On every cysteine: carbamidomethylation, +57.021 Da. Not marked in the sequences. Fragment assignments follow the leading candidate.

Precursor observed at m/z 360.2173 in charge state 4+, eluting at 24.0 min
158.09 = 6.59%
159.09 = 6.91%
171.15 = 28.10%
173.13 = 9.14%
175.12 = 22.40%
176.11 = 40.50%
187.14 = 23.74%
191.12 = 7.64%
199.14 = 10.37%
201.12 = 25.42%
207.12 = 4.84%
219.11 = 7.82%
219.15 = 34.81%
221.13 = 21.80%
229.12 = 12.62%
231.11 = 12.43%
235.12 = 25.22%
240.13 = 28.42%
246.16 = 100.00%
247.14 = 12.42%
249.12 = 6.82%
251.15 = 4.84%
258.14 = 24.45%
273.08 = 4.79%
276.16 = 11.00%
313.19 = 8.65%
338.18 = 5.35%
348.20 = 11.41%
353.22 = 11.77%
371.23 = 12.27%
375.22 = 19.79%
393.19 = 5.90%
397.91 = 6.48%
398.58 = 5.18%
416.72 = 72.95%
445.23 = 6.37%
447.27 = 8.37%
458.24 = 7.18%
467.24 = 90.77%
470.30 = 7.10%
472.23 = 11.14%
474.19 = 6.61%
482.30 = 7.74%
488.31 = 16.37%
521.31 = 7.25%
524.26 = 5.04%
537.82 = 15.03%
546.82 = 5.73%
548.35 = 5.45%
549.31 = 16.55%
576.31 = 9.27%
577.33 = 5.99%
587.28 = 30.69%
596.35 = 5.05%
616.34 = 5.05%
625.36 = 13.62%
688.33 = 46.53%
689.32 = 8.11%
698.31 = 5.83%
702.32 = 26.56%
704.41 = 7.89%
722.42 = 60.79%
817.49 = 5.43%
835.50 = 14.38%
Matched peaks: 219.15 [a2]; 247.14 [b2]; 258.14 [y2-H2O]; 276.16 [y2]; 313.19 [y5^2+]; 348.20 [int(LPH)]; 353.22 [int(EKL-H2O)]; 371.23 [int(EKL)]; 375.22 [y3]; 397.91 [y10^3+]; 447.27 [int(PHIV)]; 470.30 [y4-H2O]; 482.30 [y8^2+]; 488.31 [y4]; 537.82 [y9-H2O^2+]; 546.82 [y9^2+]; 576.31 [int(PHIVE)]; 596.35 [y10^2+]; 625.36 [y5]; 704.41 [y6-H2O]; 722.42 [y6]; 817.49 [y7-H2O]; 835.50 [y7]
Candidate sequences:
#1 FVVEKLPHIVEK (confidence 99%)
Elemental formula: C69H112N16O17; Intensity explained: 30%; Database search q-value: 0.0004; Neutral mass: 1436.840 Da; Order taken from the database: F1-V2, E11-K12

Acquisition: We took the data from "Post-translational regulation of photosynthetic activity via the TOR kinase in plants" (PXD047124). Sample organism: Nicotiana benthamiana. The study asks how TOR kinase regulates the chloroplast ppGpp synthase RSH3. Proteomic runs in Nicotiana benthamiana leaves test proximity labelling of proteins by TurboID-LST8 against a TurboID-YFP control (with or without co-expressed RSH3-GFP, 30 min or 2 h biotin). They also map phosphosites on immunoprecipitated RSH3 N-terminal region-GFP after TOR inhibition with AZD-8055 or a mock control. Sample details: material: leaf; treatment: AZD-8055 (TOR inhibitor); dose: 10 µM. Proteins were digested with trypsin. Fragmentation by HCD; spectra measured on Q Exactive.